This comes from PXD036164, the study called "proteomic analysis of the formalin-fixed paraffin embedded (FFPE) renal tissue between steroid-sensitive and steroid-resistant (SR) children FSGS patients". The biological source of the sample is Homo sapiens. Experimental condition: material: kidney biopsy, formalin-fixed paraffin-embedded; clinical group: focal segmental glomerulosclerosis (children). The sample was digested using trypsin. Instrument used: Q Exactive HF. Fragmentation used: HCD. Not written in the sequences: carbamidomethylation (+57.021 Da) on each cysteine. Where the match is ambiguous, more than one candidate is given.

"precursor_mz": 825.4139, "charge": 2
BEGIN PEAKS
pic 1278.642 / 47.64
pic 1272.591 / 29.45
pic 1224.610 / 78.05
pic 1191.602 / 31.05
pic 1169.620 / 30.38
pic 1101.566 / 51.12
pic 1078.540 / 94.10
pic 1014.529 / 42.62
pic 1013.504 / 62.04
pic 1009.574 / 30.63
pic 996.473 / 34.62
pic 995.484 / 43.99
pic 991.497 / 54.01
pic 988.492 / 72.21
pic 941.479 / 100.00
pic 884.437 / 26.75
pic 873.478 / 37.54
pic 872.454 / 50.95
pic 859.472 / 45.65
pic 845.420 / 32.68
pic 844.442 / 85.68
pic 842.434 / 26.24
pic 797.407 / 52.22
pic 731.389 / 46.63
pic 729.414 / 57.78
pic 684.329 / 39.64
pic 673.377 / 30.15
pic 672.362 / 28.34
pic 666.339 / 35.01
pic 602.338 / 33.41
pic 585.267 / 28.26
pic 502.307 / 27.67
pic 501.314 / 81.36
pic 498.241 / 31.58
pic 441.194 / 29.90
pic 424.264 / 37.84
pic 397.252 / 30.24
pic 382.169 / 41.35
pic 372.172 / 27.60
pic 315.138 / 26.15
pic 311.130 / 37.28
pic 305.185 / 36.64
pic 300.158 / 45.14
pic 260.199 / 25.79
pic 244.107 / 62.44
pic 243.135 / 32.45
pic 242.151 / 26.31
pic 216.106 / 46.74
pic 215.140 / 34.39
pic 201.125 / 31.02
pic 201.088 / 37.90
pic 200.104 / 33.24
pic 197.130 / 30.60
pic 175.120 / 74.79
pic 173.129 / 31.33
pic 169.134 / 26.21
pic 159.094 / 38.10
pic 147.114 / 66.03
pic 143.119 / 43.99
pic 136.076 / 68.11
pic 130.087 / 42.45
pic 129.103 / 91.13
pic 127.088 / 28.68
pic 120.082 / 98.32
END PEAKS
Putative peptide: GWQSLSFDGGAFHLK
Match confidence: confident, 99%
Mods: none; Formula: C77H108N20O21; Monoisotopic mass: 1648.7998 Da; Observed mass: 1648.813 Da; Order not fixed by the main ion series: G1-W2, G9-F12
Labelled peaks: 120.082 (Imm-F), 129.103 (y1-H2O), 130.087 (y1-NH3), 147.114 (y1), 159.094 (Imm-W), 244.107 (b2), 260.199 (y2), 372.172 (b3), 397.252 (y3), 441.194 (b4-H2O), 729.414 (y7), 844.442 (y8), 991.497 (y9), 1078.540 (y10), 1191.602 (y11), 1278.642 (y12)